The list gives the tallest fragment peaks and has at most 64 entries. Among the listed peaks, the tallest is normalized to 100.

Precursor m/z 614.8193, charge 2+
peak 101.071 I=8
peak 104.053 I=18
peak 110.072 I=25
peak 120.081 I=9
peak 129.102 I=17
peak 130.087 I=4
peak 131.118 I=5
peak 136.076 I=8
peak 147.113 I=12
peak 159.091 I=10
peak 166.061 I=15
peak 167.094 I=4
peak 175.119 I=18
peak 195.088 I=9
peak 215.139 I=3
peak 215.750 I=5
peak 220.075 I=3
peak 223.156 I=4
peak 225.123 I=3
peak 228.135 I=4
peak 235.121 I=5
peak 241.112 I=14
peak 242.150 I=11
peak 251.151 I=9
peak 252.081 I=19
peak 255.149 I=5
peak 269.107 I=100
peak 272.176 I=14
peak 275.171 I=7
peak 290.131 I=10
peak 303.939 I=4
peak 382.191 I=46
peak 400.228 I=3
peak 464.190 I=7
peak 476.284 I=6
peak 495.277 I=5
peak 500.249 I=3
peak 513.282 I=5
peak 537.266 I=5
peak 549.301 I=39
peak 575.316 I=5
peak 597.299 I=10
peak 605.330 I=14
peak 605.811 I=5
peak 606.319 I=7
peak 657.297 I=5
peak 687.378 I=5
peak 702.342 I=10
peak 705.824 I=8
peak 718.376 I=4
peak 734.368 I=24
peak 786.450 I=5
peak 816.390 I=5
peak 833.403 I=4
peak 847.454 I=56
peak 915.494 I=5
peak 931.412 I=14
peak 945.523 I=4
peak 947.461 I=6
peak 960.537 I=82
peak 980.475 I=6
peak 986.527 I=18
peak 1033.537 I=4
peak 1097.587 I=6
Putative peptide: MHLLEETTVR
Confidence in the match: 0.99
Formula: C52H89N15O17S
Calculated mass: 1227.6282 Da
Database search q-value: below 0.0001
Measured neutral mass: 1227.624 Da
Residues the ladder does not order: T7-V9
Peak annotations:
104.05,imm. M
110.07,imm. H
175.12,y1
223.16,internal-HL-CO
241.11,a2
251.15,internal-HL
269.11,b2
382.19,b3
476.28,y4
495.28,b4
549.30,y9++
605.33,y5
605.81,parent-H2O++
606.32,parent-H2O++ isotope
734.37,y6
847.45,y7
960.54,y8
1097.59,y9

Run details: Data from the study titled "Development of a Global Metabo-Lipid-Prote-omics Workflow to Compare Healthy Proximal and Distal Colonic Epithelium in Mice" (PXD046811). Sampled organism(s): Mus musculus. Conditions of this sample: genotype: wild type; health: healthy. The proteins had been digested by trypsin. Mass spectrometer Q Exactive HF-X, fragmentation HCD.